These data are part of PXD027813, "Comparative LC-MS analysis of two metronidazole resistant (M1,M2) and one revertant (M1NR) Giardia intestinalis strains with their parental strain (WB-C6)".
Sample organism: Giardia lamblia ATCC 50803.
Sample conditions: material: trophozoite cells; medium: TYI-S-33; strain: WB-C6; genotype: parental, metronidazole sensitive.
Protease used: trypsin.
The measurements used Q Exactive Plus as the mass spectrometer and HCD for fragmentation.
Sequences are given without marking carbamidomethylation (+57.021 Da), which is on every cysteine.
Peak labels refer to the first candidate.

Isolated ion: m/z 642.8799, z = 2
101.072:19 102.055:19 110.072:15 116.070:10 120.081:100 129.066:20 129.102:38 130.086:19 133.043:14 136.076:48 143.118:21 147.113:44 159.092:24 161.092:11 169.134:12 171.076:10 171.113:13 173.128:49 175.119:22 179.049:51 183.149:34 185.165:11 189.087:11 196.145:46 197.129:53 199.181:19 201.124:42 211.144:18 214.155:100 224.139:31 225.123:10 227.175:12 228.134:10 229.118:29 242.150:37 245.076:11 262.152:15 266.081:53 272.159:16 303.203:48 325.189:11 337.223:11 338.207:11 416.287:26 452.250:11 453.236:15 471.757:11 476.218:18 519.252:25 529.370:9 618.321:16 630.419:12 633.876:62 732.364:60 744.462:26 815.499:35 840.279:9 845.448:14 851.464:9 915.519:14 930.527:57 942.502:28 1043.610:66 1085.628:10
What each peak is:
| m/z | ion |
|---|---|
| 147.113 | y1 |
| 303.203 | y3 |
| 416.287 | y4 |
| 529.370 | y5 |
| 630.419 | y6 |
| 744.462 | y7 |
| 815.499 | y8 |
| 930.527 | y9 |
| 1043.610 | y10 |
| 242.150 | b2 |
| 129.102 | y1-H2O |
| 130.086 | y1-NH3 |
| 224.139 | b2-H2O |
| 225.123 | b2-NH3 |
| 337.223 | b3-H2O |
| 338.207 | b3-NH3 |
| 452.250 | b4-H2O |
| 453.236 | b4-NH3 |
| 851.464 | b8-H2O |
| 101.072 | a1 |
| 214.155 | a2 |
| 633.876 | parent-H2O(2+) |
Suggested sequence: QILDANTLIGVK [99%]
Mods: none
Molecular formula: C57H101N15O18
Matched intensity: 40%
Bond coverage: 9 of 11
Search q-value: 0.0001
Protein match: T-complex protein 1 subunit eta (GL50803_0016124, A8BBI5)
Residues: 209-220
Taxon: Giardia intestinalis
Precursor neutral mass: 1283.745 Da